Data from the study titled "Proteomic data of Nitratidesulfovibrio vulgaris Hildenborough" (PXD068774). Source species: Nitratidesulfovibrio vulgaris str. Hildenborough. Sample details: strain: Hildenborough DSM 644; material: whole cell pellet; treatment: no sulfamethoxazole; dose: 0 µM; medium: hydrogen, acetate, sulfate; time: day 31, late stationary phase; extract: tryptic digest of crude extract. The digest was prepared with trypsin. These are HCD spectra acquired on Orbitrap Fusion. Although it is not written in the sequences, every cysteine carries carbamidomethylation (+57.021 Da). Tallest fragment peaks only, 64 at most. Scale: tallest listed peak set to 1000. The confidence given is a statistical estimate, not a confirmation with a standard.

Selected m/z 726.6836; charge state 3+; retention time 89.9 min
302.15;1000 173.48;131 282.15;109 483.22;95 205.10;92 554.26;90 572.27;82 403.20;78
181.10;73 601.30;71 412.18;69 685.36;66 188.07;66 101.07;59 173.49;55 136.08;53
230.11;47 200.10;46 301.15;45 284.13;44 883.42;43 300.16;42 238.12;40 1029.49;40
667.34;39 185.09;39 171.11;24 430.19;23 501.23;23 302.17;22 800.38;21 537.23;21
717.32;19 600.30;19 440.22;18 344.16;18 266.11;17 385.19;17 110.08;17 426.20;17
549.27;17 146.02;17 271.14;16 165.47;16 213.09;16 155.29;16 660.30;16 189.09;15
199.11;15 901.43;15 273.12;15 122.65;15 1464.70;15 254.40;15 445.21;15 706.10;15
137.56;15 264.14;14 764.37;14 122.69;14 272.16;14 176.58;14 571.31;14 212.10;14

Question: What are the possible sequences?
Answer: ETAQAALDTQLGSQYPTTPW (confidence 99%)

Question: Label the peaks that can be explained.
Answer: 101.07 is imm. Q, 136.08 is imm. Y, 171.11 is int(LG), 181.10 is int(PT-H2O), 199.11 is int(PT), 200.10 is int(AQ), 205.10 is y1, 212.10 is int(TQ-H2O), 213.09 is b2-H2O, 230.11 is int(TQ), 271.14 is int(AQA), 273.12 is int(GSQ), 284.13 is b3-H2O, 300.16 is int(ALD), 301.15 is int(TAQ), 302.15 is y2, 385.19 is y3-H2O, 403.20 is y3, 412.18 is b4-H2O, 430.19 is b4, 483.22 is b5-H2O, 501.23 is b5, 554.26 is b6-H2O, 572.27 is b6, 601.30 is y5, 667.34 is b7-H2O, 685.36 is b7, 764.37 is y6, 800.38 is b8, 883.42 is b9-H2O, 901.43 is b9, 1029.49 is b10

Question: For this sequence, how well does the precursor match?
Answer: Computed m/z 726.6832, giving +0.6 ppm error.

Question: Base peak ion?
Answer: The ion y2 accounts for m/z 302.15: the last 2 residues (PW), charge 1+.